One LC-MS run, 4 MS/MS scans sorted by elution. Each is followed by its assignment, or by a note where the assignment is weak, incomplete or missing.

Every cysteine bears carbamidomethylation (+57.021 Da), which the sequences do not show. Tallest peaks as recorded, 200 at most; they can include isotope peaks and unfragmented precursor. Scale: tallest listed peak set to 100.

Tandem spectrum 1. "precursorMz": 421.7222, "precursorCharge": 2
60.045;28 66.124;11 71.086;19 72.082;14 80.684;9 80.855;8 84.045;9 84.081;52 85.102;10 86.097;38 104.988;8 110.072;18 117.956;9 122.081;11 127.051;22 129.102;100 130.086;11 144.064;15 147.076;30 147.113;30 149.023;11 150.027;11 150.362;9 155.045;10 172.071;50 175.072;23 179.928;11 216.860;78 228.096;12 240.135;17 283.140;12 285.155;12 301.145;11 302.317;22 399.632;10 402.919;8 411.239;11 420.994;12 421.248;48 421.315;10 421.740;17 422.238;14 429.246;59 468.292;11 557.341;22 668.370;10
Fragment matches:
- 147.113: y1 +K
- 468.292: y4 +IHA
- 668.370: y6 +AE
- 175.072: b2 +SS
- 129.102: y1-H2O
- 130.086: y1-NH3
- 228.096: b3-H2O
- 60.045: a1
- 147.076: a2
- 84.045: imm E-H2O
- 84.081: imm K-NH3
- 86.097: imm L/I
- 110.072: imm H
Peptide: SSAEIHAK
How sure: tentative
Precursor neutral mass: 841.430 Da

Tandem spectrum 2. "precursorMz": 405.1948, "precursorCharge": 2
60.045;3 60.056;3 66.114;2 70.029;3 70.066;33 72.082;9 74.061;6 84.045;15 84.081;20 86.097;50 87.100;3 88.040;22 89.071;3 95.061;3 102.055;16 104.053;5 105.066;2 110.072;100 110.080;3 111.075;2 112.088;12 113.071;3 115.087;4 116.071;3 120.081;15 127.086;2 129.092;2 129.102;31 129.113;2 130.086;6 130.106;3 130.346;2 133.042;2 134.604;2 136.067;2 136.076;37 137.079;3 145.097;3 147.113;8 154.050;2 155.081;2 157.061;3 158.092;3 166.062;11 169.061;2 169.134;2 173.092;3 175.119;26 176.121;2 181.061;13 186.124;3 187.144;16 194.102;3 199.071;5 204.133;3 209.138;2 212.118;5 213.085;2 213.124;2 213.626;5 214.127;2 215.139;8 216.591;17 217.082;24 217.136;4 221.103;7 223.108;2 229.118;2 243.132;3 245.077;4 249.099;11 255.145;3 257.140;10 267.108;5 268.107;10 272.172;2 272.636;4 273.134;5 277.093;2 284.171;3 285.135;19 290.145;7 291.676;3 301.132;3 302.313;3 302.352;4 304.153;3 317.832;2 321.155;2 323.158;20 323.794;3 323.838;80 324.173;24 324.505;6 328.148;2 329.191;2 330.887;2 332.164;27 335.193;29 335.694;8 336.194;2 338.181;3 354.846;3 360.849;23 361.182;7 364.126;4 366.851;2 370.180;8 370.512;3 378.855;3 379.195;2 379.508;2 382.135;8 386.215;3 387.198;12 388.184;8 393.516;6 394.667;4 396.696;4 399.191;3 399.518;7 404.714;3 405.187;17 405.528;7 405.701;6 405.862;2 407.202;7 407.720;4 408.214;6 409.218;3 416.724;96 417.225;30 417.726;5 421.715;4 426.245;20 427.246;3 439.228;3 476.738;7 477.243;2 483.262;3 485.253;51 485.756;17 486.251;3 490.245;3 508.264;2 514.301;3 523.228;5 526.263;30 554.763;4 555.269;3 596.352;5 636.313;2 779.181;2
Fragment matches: nothing assigned
Peptide: no confident match
Precursor neutral mass: 808.375 Da

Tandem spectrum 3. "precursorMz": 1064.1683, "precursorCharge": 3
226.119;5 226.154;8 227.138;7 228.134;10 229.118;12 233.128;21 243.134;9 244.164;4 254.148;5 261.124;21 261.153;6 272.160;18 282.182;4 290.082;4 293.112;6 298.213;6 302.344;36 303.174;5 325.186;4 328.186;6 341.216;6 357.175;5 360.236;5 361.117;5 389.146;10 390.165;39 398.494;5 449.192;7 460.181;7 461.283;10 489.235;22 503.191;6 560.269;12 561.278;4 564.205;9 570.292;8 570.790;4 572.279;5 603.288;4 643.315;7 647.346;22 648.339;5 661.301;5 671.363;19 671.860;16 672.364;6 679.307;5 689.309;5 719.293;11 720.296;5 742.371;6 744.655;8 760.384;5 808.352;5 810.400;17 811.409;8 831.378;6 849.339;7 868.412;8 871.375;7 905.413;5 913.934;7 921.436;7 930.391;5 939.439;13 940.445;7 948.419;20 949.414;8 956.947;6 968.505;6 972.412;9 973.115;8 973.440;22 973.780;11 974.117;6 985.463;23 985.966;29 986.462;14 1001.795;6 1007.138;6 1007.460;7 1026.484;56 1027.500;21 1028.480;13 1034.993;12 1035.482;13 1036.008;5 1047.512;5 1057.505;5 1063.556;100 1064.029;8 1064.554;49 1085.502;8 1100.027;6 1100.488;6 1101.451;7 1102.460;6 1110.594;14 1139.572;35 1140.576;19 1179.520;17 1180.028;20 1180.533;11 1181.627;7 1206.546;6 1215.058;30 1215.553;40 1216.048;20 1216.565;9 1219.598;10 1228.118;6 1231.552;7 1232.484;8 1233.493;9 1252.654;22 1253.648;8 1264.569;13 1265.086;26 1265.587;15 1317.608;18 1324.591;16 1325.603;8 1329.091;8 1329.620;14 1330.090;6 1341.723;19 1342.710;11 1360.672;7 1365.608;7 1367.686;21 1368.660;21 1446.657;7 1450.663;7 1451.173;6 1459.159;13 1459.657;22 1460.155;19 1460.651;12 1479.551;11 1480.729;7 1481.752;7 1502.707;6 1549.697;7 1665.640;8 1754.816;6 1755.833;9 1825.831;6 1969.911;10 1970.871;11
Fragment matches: nothing assigned
Peptide: no peptide assigned
Precursor neutral mass: 3189.483 Da

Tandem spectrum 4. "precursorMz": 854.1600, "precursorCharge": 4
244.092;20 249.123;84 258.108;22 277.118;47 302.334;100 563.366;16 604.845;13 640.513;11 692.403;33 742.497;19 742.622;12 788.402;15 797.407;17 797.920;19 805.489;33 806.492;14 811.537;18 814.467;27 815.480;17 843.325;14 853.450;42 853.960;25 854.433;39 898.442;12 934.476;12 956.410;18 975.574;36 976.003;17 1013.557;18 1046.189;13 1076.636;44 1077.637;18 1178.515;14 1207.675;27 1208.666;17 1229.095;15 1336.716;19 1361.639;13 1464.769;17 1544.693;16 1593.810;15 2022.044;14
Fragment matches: nothing assigned
Peptide: unidentified
Precursor neutral mass: 3412.611 Da

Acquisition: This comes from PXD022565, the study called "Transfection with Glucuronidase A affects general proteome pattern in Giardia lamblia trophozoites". This one is from Giardia duodenalis assemblage B. The study tests how stable transfection with a plasmid expressing a foreign gene (E. coli glucuronidase A, GusA, with a puromycin resistance marker) changes the whole proteome of Giardia lamblia WBC6 trophozoites. Untransfected and GusA-transfected trophozoites were compared by label-free shotgun proteomics with three biological replicates each and three repeat injections. Trophozoite pellets lysed in 8 M urea, reduced, alkylated, acetone precipitated, trypsin digested; 500 ng injected in triplicate on EASY-nLC 1000 C18 60 min gradient, Q Exactive HF, top-15 data-dependent acquisition. Recorded for this sample: strain: WBC6; material: trophozoites; genotype: wild type (untransfected); medium: modified TYI-S-33. Cleavage enzyme: trypsin. Instrument: Q Exactive HF (fragmentation by HCD).